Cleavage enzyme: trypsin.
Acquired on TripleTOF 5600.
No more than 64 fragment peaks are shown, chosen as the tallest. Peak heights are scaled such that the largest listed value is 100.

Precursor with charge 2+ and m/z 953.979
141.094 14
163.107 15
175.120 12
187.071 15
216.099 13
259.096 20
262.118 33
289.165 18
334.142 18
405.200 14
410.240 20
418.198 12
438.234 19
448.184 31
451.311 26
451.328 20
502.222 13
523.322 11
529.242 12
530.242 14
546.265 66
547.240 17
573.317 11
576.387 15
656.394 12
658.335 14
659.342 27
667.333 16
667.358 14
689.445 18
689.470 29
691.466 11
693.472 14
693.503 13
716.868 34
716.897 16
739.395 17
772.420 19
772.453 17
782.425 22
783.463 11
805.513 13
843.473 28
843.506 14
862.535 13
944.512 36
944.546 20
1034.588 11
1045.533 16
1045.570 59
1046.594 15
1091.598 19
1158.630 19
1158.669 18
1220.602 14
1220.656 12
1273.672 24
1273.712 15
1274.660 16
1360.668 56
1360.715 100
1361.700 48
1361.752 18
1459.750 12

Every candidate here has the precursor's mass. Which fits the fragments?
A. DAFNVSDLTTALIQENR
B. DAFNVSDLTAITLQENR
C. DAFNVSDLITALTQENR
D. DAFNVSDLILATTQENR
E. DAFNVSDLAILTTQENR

A, DAFNVSDLTTALIQENR. How many b and y ions match? 17 for A, 15 for B, 13 for C, 13 for D and 13 for E.

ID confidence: near certain, 99%
Annotated peaks:
| m/z | ion |
|---|---|
| 175.12 | y1 +R |
| 289.17 | y2 +N |
| 418.20 | y3 +E |
| 546.27 | y4 +Q |
| 659.34 | y5 +I |
| 772.42 | y6 +L |
| 843.47 | y7 +A |
| 944.51 | y8 +T |
| 1045.57 | y9 +T |
| 1158.63 | y10 +L |
| 1273.67 | y11 +D |
| 1360.72 | y12 +S |
| 1459.75 | y13 +V |
| 187.07 | b2 +DA |
| 334.14 | b3 +F |
| 448.18 | b4 +N |
| 1361.70 | b13 |
| 529.24 | b5-H2O |
| 262.12 | internal FN |